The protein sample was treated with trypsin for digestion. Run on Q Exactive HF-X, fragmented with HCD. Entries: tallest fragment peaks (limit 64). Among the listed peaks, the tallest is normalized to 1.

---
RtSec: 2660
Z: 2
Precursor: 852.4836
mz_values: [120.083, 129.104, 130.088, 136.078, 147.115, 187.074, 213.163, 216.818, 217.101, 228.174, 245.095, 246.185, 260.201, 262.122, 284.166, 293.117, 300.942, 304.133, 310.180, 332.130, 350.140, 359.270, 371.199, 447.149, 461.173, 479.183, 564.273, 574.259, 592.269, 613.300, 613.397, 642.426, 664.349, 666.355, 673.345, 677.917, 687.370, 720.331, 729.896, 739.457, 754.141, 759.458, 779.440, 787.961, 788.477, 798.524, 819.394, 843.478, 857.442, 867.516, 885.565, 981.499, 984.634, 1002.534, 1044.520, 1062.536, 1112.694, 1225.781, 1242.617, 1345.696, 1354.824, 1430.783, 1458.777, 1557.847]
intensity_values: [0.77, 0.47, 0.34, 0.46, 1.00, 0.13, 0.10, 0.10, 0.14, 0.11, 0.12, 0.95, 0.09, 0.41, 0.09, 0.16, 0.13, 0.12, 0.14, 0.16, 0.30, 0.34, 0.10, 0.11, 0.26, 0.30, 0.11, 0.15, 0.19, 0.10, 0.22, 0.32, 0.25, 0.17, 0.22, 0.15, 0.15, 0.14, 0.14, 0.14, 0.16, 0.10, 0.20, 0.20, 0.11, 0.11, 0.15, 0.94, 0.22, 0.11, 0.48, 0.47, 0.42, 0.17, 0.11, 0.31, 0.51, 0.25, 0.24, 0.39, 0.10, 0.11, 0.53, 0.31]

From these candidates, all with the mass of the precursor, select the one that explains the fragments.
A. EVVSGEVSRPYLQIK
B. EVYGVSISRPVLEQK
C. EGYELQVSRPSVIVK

C, peptide EGYELQVSRPSVIVK. Matched b and y ions: 4 for A, 3 for B and 25 for C.

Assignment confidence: 0.99
Matched peaks: y1 (147.115); y2 (246.185); y3 (359.270); y6 (642.426); y7 (798.524); y8 (885.565); y9 (984.634); y10 (1112.694); y11 (1225.781); y11(2+) (613.397); y12 (1354.824); y12(2+) (677.917); y14(2+) (787.961); b2 (187.074); b3 (350.140); b4 (479.183); b5 (592.269); b6 (720.331); b7 (819.394); b9 (1062.536); b12 (1345.696); b12(2+) (673.345); b13 (1458.777); b13(2+) (729.896); b14 (1557.847); y1-H2O (129.104); y1-NH3 (130.088); y2-H2O (228.174); y14-NH3(2+) (779.440); b3-H2O (332.130); b4-H2O (461.173); b5-H2O (574.259); b9-H2O (1044.520); b12-H2O(2+) (664.349); a5 (564.273); a13 (1430.783); precursor-H2O(2+) (843.478); internal VI (213.163); internal PSV (284.166); internal YE (293.117); internal ELQ (371.199); imm. Y (136.078)